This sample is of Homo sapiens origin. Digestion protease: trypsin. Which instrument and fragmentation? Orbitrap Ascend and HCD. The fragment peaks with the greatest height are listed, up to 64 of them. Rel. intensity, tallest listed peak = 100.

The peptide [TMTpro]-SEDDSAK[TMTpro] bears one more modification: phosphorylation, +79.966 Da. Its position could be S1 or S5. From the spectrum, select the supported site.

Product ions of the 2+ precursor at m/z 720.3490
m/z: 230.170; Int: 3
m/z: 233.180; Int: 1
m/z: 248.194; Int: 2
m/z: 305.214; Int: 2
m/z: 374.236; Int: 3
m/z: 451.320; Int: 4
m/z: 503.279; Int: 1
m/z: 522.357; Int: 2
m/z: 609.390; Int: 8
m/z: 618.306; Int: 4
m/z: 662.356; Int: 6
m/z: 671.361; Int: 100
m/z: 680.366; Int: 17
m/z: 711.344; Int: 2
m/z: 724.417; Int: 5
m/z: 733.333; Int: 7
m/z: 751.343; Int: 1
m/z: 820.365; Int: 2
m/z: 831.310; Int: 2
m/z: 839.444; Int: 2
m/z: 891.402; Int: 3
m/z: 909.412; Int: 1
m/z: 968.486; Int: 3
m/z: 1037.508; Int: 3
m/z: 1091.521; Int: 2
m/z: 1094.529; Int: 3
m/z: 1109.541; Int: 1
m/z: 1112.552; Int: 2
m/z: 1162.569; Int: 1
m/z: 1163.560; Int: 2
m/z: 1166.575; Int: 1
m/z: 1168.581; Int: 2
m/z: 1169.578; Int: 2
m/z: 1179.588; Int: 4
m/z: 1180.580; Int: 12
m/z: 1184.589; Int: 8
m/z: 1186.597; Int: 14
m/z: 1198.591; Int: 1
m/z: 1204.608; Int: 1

[TMTpro]-S[Phospho]EDDSAK[TMTpro], with S1 as the site. Ion(s) y3 at 609.390, y4 at 724.417 and y6 at 968.486: match for S1, no match for S5.

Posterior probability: 0.99
Matched peaks: 451.32 [y1] | 522.36 [y2] | 609.39 [y3] | 724.42 [y4] | 839.44 [y5] | 968.49 [y6] | 831.31 [b4] | 503.28 [b2-H3PO4] | 618.31 [b3-H3PO4] | 733.33 [b4-H3PO4] | 820.37 [b5-H3PO4] | 891.40 [b6-H3PO4] | 671.36 [parent-H3PO4^2] | 711.34 [parent-H2O^2] | 305.21 [cleaved tag]